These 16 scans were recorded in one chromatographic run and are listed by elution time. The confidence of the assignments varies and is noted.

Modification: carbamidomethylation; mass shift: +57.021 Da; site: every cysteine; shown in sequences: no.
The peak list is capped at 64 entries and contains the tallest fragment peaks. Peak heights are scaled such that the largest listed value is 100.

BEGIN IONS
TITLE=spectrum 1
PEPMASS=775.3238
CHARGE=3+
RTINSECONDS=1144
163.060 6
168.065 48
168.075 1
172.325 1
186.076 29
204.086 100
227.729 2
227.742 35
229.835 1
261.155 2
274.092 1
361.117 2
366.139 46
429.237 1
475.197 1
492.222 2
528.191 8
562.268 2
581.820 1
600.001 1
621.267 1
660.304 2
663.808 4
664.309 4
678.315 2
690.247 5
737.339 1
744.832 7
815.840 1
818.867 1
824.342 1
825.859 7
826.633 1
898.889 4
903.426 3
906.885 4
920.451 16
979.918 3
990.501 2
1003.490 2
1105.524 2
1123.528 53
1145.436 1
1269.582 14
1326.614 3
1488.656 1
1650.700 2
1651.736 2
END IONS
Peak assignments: 168.065 = ox HexNAc-2H2O, 186.076 = ox HexNAc-H2O, 204.086 = ox HexNAc, 261.155 = y2, 361.117 = internal ECA, 366.139 = ox HexHexNAc, 429.237 = b4, 475.197 = y4-17, 492.222 = y4, 528.191 = ox Hex2HexNAc, 562.268 = Y1^2+, 621.267 = y5, 660.304 = b6, 663.808 = Y2^2+, 664.309 = Y2^2+ isotope, 744.832 = Y3^2+, 825.859 = Y4^2+, 906.885 = Y5^2+, 920.451 = Y0, 1123.528 = Y1, 1269.582 = Y1+Fuc, 1326.614 = Y2, 1488.656 = Y3, 1650.700 = Y4
Possible identities:
- LSVECAN(HexNAc3Hex4Fuc1)K (90%)
Modified residues: an N-glycan of composition HexNAc3Hex4Fuc1 on N7
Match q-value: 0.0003
Neutral mass: 2322.950 Da

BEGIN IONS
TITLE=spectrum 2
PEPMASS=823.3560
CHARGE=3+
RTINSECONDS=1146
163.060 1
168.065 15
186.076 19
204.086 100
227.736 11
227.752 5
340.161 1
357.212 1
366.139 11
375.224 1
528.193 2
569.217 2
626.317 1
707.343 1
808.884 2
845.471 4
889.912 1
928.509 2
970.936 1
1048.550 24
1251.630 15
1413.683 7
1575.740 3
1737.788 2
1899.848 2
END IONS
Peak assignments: no ion series assigned
Possible identities: not identified
Neutral mass: 2467.046 Da

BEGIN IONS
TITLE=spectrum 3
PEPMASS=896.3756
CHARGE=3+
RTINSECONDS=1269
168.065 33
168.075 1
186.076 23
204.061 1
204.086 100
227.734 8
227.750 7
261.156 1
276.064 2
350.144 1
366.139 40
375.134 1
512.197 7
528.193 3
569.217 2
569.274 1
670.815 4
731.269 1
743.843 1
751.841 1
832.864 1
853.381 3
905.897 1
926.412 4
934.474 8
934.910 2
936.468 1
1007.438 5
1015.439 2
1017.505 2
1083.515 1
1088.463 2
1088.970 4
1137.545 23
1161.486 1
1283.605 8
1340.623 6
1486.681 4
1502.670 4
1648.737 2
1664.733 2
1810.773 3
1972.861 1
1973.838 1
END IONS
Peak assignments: no ion series assigned
Possible identities: unknown
Neutral mass: 2686.105 Da

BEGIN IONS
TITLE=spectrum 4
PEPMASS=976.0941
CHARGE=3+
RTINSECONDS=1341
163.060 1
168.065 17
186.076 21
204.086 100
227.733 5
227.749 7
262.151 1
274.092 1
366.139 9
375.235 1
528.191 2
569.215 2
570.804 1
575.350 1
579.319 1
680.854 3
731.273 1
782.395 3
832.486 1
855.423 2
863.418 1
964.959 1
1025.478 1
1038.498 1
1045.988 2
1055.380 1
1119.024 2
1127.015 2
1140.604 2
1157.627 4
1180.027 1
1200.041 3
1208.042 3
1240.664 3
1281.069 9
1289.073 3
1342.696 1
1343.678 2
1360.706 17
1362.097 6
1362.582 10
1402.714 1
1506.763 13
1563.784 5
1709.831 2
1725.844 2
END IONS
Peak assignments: 168.065 = ox HexNAc-2H2O, 186.076 = ox HexNAc-H2O, 204.086 = ox HexNAc, 262.151 = y2, 366.139 = ox HexHexNAc, 375.235 = y3, 528.191 = ox Hex2HexNAc, 575.350 = y5, 579.319 = Y0^2+, 680.854 = Y1^2+, 782.395 = Y2^2+, 832.486 = y8, 855.423 = Y2+Fuc^2+, 863.418 = Y3^2+, 1025.478 = Y5^2+, 1157.627 = Y0, 1360.706 = Y1, 1506.763 = Y1+Fuc, 1563.784 = Y2, 1709.831 = Y2+Fuc, 1725.844 = Y3
Possible identities:
- NPN(HexNAc4Hex5Fuc1)GTVTVISR (90%)
Modified residues: an N-glycan of composition HexNAc4Hex5Fuc1 on N3
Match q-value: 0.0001
Neutral mass: 2925.260 Da

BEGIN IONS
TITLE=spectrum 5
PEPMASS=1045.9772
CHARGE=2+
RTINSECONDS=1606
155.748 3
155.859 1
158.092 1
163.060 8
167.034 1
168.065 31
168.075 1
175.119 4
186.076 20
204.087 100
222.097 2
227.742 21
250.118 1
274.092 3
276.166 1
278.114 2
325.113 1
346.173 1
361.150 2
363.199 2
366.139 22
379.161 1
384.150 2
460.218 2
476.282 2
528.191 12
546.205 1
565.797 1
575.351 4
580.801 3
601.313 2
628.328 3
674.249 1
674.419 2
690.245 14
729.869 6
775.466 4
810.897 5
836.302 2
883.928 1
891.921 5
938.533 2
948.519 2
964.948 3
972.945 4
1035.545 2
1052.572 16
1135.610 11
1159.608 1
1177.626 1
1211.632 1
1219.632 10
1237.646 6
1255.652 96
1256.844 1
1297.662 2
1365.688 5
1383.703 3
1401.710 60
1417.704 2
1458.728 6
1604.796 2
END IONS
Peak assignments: 158.092 = y1-17, 168.065 = ox HexNAc-2H2O, 175.119 = y1, 186.076 = ox HexNAc-H2O, 204.087 = ox HexNAc, 250.118 = a2, 276.166 = y2, 278.114 = b2, 346.173 = y3-17, 361.150 = b3-18, 363.199 = y3, 366.139 = ox HexHexNAc, 379.161 = b3, 460.218 = b4-18, 476.282 = y4, 528.191 = ox Hex2HexNAc, 575.351 = y5, 628.328 = Y1^2+, 674.419 = y6, 729.869 = Y2^2+, 775.466 = y7, 810.897 = Y3^2+, 891.921 = Y4^2+, 938.533 = y8, 972.945 = Y5^2+, 1052.572 = Y0, 1255.652 = Y1, 1401.710 = Y1+Fuc, 1458.728 = Y2, 1604.796 = Y2+Fuc
Possible identities:
- N(HexNAc2Hex3Fuc1)YTVVLSTR (90%)
Modified residues: an N-glycan of composition HexNAc2Hex3Fuc1 on N1
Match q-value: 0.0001
Neutral mass: 2089.940 Da

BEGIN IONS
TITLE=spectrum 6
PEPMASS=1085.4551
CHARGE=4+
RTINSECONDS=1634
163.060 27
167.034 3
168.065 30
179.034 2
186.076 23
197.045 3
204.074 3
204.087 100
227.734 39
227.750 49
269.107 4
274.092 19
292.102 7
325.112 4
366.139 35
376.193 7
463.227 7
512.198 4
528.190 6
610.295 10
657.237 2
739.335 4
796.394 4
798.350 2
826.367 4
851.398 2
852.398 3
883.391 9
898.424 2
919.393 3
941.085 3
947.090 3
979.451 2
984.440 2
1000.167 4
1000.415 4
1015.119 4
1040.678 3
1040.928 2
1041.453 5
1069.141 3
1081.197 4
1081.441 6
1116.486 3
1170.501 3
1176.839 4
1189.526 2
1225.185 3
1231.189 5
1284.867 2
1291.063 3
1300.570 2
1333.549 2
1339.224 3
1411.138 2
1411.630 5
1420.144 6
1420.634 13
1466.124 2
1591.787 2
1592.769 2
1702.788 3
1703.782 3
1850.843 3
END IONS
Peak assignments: 168.065 = ox HexNAc-2H2O, 186.076 = ox HexNAc-H2O, 204.087 = ox HexNAc, 269.107 = b2, 366.139 = ox HexHexNAc, 376.193 = y4, 463.227 = y5, 528.190 = ox Hex2HexNAc, 610.295 = y6, 739.335 = y7, 826.367 = y8, 851.398 = b7, 883.391 = y9, 947.090 = Y1^3+, 984.440 = y10, 1041.453 = y11, 1170.501 = y12, 1176.839 = Y5^3+, 1420.144 = Y1^2+, 1420.634 = Y1^2+ isotope
Possible identities:
- MHQAFHVNATVTEEGTGSEFSGSGR plus an N-glycan near 1703 Da; its composition is open (90%)
Neutral mass: 4337.791 Da

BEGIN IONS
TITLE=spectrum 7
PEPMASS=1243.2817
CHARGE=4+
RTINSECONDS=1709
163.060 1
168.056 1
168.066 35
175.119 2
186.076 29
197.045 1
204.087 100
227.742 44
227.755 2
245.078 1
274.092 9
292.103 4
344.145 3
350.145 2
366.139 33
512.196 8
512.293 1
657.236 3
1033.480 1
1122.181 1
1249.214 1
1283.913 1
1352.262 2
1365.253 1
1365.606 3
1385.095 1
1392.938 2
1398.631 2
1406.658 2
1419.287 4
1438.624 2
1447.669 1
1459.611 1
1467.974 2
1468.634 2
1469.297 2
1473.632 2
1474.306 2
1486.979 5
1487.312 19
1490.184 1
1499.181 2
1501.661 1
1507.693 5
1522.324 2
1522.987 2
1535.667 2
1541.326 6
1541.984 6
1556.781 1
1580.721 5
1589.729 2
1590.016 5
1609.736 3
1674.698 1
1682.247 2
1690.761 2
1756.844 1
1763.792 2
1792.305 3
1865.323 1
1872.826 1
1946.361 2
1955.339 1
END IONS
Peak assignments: 168.066 = ox HexNAc-2H2O, 175.119 = y1, 186.076 = ox HexNAc-H2O, 204.087 = ox HexNAc, 245.078 = b2, 344.145 = b3, 366.139 = ox HexHexNAc, 512.196 = ox HexHexNAcFuc, 512.293 = y4, 1459.611 = b12, 1507.693 = Y1^2+, 1580.721 = Y1+Fuc^2+, 1674.698 = b14, 1682.247 = Y2+Fuc^2+
Possible identities:
- EDVVFTCQVEHDSQPAITENHTVR, glycosylated (about 2159 Da of glycan, composition uncertain) (90%)
Neutral mass: 4969.098 Da

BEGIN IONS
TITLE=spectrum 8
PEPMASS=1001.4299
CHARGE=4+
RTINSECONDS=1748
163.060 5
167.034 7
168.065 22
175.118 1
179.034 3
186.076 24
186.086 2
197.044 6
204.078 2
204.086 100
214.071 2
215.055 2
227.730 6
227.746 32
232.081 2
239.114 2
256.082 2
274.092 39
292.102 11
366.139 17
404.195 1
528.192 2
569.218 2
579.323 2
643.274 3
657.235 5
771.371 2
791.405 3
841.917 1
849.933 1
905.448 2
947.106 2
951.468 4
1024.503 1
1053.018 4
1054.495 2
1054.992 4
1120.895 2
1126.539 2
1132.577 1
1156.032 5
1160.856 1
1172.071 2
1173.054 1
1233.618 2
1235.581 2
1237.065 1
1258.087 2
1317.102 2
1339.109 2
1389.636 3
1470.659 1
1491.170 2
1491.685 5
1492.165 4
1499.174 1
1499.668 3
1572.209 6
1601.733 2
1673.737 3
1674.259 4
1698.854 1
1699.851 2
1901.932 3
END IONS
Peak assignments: 168.065 = ox HexNAc-2H2O, 175.118 = y1, 186.076 = ox HexNAc-H2O, 204.086 = ox HexNAc, 239.114 = b2, 274.092 = ox NeuAc-H2O, 292.102 = ox NeuAc, 366.139 = ox HexHexNAc, 528.192 = ox Hex2HexNAc, 579.323 = y4, 657.235 = ox HexHexNAcNeuAc, 791.405 = y6, 849.933 = Y0^2+, 905.448 = y7, 951.468 = Y1^2+, 1024.503 = Y1+Fuc^2+, 1053.018 = Y2^2+, 1132.577 = y9, 1233.618 = b11, 1698.854 = Y0, 1699.851 = Y0 isotope, 1901.932 = Y1
Possible identities:
- THN(HexNAc6Hex4Fuc1NeuAc1)LTNLNPDLQYR (90%)
Modified residues: an N-glycan of composition HexNAc6Hex4Fuc1NeuAc1 on N3
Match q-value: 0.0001
Neutral mass: 4001.690 Da

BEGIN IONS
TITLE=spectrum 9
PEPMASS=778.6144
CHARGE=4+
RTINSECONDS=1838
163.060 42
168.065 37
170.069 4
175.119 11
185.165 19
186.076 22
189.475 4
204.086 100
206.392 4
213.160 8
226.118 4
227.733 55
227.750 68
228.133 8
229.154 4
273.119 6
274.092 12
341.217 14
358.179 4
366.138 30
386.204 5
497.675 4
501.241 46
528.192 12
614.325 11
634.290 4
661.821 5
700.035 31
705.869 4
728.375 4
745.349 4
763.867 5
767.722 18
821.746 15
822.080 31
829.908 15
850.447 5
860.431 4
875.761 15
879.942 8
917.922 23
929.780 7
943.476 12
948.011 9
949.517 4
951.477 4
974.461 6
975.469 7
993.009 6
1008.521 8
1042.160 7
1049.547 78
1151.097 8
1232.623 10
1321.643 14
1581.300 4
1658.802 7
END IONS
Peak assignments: 168.065 = ox HexNAc-2H2O, 175.119 = y1, 185.165 = a2, 186.076 = ox HexNAc-H2O, 204.086 = ox HexNAc, 213.160 = b2, 228.133 = internal VQ, 273.119 = y2-17, 341.217 = b3, 366.138 = ox HexHexNAc, 501.241 = y4, 528.192 = ox Hex2HexNAc, 614.325 = y5, 700.035 = Y1^3+, 728.375 = y13^2+, 767.722 = Y2^3+, 821.746 = Y3^3+, 822.080 = Y3^3+ isotope, 850.447 = y7, 875.761 = Y4^3+, 929.780 = Y5^3+, 948.011 = Y0^2+, 1008.521 = y9, 1049.547 = Y1^2+, 1151.097 = Y2^2+
Possible identities:
- LVQVGIYN(HexNAc2Hex5)GTHVIPNDR (90%)
Modified residues: an N-glycan of composition HexNAc2Hex5 on N8
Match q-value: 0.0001
Neutral mass: 3110.428 Da

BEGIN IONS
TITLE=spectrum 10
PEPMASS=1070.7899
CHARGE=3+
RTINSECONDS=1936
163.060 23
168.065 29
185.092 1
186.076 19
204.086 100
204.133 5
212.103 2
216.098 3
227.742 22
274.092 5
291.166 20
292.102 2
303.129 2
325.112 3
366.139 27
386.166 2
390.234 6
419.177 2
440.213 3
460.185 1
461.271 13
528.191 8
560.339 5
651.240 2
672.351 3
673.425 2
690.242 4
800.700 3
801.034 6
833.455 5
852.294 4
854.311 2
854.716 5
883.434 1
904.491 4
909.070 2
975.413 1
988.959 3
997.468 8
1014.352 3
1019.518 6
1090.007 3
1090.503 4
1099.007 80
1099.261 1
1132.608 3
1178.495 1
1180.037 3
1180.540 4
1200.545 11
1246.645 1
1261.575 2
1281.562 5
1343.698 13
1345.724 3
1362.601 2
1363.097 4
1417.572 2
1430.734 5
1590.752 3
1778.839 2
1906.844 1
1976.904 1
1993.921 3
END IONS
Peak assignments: 168.065 = ox HexNAc-2H2O, 185.092 = internal SP, 186.076 = ox HexNAc-H2O, 204.086 = ox HexNAc, 204.133 = y2, 212.103 = internal PN, 216.098 = b2, 291.166 = y3, 303.129 = b3, 366.139 = ox HexHexNAc, 386.166 = b4-18, 390.234 = y4, 440.213 = internal PNLD, 460.185 = internal LDAC, 461.271 = y5, 528.191 = ox Hex2HexNAc, 560.339 = y6, 651.240 = b6, 672.351 = y13^2+, 673.425 = y7, 800.700 = Y2^3+, 801.034 = Y2^3+ isotope, 833.455 = y8, 854.716 = Y3^3+, 904.491 = y9, 975.413 = b9, 997.468 = Y0^2+, 1019.518 = y10, 1099.007 = Y1^2+, 1132.608 = y11, 1200.545 = Y2^2+, 1246.645 = y12, 1281.562 = Y3^2+, 1343.698 = y13, 1362.601 = Y4^2+, 1363.097 = Y4^2+ isotope, 1417.572 = b13-17, 1430.734 = y14, 1590.752 = y15, 1778.839 = y17, 1993.921 = Y0
Possible identities:
- TNSTCSPNLDACLVAVSGK, glycosylated (about 1216 Da of glycan, composition uncertain) (90%)
Neutral mass: 3209.348 Da

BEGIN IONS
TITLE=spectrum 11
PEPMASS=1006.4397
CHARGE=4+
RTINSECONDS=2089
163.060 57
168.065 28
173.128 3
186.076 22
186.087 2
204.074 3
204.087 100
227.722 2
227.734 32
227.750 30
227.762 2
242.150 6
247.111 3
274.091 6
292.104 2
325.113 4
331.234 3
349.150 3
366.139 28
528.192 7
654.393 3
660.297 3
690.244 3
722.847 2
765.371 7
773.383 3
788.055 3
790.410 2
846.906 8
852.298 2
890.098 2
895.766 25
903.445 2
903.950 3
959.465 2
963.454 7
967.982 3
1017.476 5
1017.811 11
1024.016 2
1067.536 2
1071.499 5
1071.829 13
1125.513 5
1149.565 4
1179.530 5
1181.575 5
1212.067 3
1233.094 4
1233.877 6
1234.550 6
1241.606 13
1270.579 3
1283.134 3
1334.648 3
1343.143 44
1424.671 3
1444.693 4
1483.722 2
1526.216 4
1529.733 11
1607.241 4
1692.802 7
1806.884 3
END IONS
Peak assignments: 168.065 = ox HexNAc-2H2O, 186.076 = ox HexNAc-H2O, 186.087 = b2, 204.087 = ox HexNAc, 242.150 = internal LQ, 331.234 = y3, 349.150 = b3, 366.139 = ox HexHexNAc, 528.192 = ox Hex2HexNAc, 654.393 = y6, 660.297 = b6-17, 722.847 = Y2^4+, 765.371 = y13^2+, 773.383 = b7-17, 790.410 = b7, 846.906 = y14^2+, 895.766 = Y1^3+, 903.445 = y15^2+, 903.950 = y15^2+ isotope, 963.454 = Y2^3+, 1017.476 = Y3^3+, 1017.811 = Y3^3+ isotope, 1024.016 = y17^2+, 1067.536 = y18^2+, 1071.499 = Y4^3+, 1071.829 = Y4^3+ isotope, 1125.513 = Y5^3+, 1241.606 = Y0^2+, 1343.143 = Y1^2+, 1444.693 = Y2^2+, 1529.733 = y13, 1692.802 = y14
Possible identities:
- ANYSLQIYPDESHYFHSVALK, glycosylated (about 1541 Da of glycan, composition uncertain) (90%)
Neutral mass: 4021.730 Da

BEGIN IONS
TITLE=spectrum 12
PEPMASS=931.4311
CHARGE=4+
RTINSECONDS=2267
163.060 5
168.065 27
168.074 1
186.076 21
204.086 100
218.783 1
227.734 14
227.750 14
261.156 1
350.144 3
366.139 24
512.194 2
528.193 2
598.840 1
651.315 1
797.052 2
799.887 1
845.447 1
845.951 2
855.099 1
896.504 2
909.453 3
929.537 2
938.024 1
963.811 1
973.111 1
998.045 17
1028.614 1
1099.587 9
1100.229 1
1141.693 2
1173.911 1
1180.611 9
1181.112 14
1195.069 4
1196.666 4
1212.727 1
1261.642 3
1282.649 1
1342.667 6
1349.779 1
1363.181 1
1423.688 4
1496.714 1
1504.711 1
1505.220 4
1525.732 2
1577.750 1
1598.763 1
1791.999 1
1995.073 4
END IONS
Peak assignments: 168.065 = ox HexNAc-2H2O, 186.076 = ox HexNAc-H2O, 204.086 = ox HexNAc, 261.156 = y2, 366.139 = ox HexHexNAc, 512.194 = ox HexHexNAcFuc, 528.193 = ox Hex2HexNAc, 651.315 = b6, 845.447 = b8-18, 896.504 = Y0^2+, 929.537 = y8, 998.045 = Y1^2+, 1028.614 = y9, 1099.587 = Y2^2+, 1141.693 = y10, 1180.611 = Y3^2+, 1181.112 = Y3^2+ isotope, 1212.727 = y11, 1261.642 = Y4^2+, 1342.667 = Y5^2+, 1349.779 = y12, 1791.999 = Y0, 1995.073 = Y1
Possible identities:
- IN(HexNAc4Hex6Fuc1)NTHALVSLLQNLNK (90%)
Modified residues: an N-glycan of composition HexNAc4Hex6Fuc1 on N2
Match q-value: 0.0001
Neutral mass: 3721.695 Da

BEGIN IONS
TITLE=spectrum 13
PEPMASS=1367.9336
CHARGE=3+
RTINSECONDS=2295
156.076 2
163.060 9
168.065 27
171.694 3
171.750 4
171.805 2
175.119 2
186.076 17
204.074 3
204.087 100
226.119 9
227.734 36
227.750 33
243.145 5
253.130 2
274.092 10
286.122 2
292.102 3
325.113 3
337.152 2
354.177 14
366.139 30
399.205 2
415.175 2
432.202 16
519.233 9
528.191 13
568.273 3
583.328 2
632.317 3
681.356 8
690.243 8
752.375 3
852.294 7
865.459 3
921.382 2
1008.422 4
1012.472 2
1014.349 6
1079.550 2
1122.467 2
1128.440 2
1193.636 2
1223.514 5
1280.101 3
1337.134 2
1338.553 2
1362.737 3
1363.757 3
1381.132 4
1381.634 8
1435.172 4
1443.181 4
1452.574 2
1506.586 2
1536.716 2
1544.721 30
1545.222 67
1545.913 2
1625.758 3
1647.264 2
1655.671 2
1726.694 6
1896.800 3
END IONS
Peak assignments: 168.065 = ox HexNAc-2H2O, 175.119 = y1, 186.076 = ox HexNAc-H2O, 204.087 = ox HexNAc, 226.119 = internal PQ, 286.122 = internal PMG, 354.177 = internal PQQ, 366.139 = ox HexHexNAc, 399.205 = internal PMGI, 415.175 = y3-17, 432.202 = y3, 519.233 = y4, 528.191 = ox Hex2HexNAc, 583.328 = internal PMGIIA, 632.317 = y5, 681.356 = b6, 921.382 = y7, 1008.422 = y8, 1079.550 = b10, 1122.467 = y9, 1223.514 = y10, 1362.737 = b13, 1443.181 = Y0^2+, 1452.574 = y12, 1506.586 = y13-17, 1544.721 = Y1^2+, 1545.222 = Y1^2+ isotope
Possible identities:
- VDIPQQPMGIIAVANDTNSCELSPCR carrying about 1216 Da of N-glycan of unsettled composition (90%)
Neutral mass: 4100.779 Da

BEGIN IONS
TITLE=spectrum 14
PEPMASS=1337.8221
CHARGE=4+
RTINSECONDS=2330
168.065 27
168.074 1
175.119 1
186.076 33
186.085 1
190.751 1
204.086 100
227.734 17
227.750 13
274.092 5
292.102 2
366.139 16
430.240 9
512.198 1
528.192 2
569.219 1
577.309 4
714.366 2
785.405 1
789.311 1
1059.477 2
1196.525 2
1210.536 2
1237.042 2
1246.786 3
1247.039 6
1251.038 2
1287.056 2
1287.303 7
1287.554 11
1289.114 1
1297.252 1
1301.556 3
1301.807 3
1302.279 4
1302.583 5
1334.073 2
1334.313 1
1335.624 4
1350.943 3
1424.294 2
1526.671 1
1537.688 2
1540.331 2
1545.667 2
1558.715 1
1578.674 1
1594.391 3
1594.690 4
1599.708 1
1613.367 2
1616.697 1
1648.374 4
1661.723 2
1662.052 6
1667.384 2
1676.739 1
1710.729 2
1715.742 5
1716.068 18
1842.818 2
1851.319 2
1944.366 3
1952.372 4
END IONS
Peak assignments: no ion series assigned
Possible identities: no reliable match
Neutral mass: 5347.259 Da

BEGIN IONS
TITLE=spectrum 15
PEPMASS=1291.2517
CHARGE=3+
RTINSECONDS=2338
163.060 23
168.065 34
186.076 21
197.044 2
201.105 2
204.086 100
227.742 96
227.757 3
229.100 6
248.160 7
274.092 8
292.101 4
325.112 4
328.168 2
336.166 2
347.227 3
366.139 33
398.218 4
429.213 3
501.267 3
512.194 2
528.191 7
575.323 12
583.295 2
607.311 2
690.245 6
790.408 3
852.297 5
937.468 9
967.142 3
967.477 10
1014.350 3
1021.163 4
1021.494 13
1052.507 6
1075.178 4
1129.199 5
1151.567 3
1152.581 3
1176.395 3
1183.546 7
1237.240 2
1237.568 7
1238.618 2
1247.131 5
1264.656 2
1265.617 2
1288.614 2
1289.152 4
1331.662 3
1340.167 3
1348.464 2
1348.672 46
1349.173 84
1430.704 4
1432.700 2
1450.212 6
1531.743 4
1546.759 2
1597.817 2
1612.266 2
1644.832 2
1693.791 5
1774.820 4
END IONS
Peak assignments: 168.065 = ox HexNAc-2H2O, 186.076 = ox HexNAc-H2O, 201.105 = internal PM-28, 204.086 = ox HexNAc, 229.100 = internal PM, 248.160 = y2, 328.168 = internal PMV, 347.227 = y3, 366.139 = ox HexHexNAc, 398.218 = b3, 429.213 = internal TPMV, 528.191 = ox Hex2HexNAc, 575.323 = y5, 583.295 = b6, 790.408 = y7, 937.468 = y8, 967.142 = Y2^3+, 1021.163 = Y3^3+, 1021.494 = Y3^3+ isotope, 1052.507 = y9, 1075.178 = Y4^3+, 1129.199 = Y5^3+, 1151.567 = y10, 1247.131 = Y0^2+, 1264.656 = y11, 1348.672 = Y1^2+, 1349.173 = Y1^2+ isotope, 1450.212 = Y2^2+, 1612.266 = Y4^2+
Possible identities:
- FIHGGANVTGFQLVDFNTPMVTK carrying about 1378 Da of N-glycan of unsettled composition (90%)
Neutral mass: 3870.733 Da

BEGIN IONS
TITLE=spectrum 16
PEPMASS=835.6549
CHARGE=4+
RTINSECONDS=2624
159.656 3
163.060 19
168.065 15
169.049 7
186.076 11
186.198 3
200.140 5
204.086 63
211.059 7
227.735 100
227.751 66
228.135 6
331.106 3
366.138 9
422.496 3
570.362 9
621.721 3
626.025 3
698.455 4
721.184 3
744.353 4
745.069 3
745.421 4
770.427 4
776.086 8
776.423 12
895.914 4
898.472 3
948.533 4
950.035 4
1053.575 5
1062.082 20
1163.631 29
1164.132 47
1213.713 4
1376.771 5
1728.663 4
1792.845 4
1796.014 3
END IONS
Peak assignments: 168.065 = ox HexNAc-2H2O, 186.076 = ox HexNAc-H2O, 200.140 = a2, 204.086 = ox HexNAc, 228.135 = b2, 366.138 = ox HexHexNAc, 570.362 = y5, 698.455 = y6, 745.421 = y13^2+, 776.086 = Y1^3+, 776.423 = Y1^3+ isotope, 948.533 = y17^2+, 1062.082 = Y0^2+, 1163.631 = Y1^2+, 1164.132 = Y1^2+ isotope, 1213.713 = y11, 1376.771 = y12
Possible identities:
- N(HexNAc2Hex5)LSFATIYDVLSTKPVLNK (90%)
Modified residues: an N-glycan of composition HexNAc2Hex5 on N1
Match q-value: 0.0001
Neutral mass: 3338.590 Da

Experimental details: Proteolytic enzyme: trypsin. Peptide fragmentation: HCD.